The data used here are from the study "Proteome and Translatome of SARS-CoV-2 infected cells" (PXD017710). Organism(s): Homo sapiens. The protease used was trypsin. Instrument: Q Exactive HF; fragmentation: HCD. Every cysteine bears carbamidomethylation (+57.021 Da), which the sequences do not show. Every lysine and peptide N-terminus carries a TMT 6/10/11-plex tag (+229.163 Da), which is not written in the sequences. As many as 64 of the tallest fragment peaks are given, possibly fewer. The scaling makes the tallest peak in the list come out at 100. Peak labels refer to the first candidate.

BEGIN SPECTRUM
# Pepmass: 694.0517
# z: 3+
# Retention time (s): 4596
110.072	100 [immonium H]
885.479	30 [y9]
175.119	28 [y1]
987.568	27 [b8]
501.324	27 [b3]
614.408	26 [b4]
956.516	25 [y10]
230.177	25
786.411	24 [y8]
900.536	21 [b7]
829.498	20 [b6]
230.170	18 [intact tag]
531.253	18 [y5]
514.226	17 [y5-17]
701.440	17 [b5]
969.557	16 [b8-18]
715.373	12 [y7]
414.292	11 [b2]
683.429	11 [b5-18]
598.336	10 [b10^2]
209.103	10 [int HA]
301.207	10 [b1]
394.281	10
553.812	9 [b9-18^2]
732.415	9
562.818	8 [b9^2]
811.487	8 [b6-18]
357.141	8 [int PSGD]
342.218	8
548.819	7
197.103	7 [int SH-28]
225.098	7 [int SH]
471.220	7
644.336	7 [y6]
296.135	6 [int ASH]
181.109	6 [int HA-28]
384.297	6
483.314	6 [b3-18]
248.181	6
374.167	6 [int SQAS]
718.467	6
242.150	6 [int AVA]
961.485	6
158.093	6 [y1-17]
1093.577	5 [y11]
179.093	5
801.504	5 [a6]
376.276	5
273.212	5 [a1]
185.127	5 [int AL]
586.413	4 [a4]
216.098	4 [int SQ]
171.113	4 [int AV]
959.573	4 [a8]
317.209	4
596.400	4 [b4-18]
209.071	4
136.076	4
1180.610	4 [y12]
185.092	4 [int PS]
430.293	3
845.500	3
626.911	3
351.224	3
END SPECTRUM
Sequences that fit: {"ALSLSQASHAVAALPSGDR": "very high, 99%"}
PTMs: only the fixed ones
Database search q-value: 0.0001
Species: Homo sapiens